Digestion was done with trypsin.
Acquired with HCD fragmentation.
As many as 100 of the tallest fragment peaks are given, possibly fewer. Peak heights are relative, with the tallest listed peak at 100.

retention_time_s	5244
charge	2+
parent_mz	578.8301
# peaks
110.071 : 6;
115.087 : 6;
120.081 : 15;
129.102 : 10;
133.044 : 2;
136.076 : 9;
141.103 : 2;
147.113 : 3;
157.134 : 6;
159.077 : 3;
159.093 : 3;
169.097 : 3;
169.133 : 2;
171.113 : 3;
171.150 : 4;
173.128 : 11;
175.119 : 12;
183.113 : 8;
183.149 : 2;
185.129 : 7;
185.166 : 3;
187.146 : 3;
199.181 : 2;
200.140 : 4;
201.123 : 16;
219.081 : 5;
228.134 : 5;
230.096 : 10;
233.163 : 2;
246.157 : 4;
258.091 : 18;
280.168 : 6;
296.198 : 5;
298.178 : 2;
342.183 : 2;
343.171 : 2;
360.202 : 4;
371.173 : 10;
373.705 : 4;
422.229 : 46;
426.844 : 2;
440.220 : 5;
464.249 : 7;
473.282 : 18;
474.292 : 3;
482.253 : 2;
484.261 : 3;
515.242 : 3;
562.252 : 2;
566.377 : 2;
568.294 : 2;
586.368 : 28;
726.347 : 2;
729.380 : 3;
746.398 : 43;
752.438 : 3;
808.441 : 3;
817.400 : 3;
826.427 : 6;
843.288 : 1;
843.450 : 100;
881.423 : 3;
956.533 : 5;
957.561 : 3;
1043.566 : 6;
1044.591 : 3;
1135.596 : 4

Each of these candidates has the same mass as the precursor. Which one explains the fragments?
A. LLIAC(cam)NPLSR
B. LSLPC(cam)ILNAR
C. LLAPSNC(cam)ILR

LSLPC(cam)ILNAR (B). Totals of matched b and y ions: 3 for A, 12 for B and 2 for C.

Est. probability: 99%
Annotated peaks: y1 +R 175.119; y2 +A 246.157; y3 +N 360.202; y4 +L 473.282; y5 +I 586.368; y6 +C(cam) 746.398; y6²⁺ 373.705; y7 +P 843.450; y7²⁺ 422.229; y8 +L 956.533; y9 +S 1043.566; b2 +LS 201.123; y3-NH3 343.171; y7-NH3 826.427; b2-H2O 183.113; b3-H2O 296.198; a2 173.128; internal LN-CO 200.140; internal LN 228.134; internal PC(cam)-CO 230.096; internal PC(cam) 258.091; internal SLP-H2O 280.168; internal SLP 298.178; internal LPC(cam) 371.173; internal LPC(cam)I 484.261; imm. C(cam) 133.044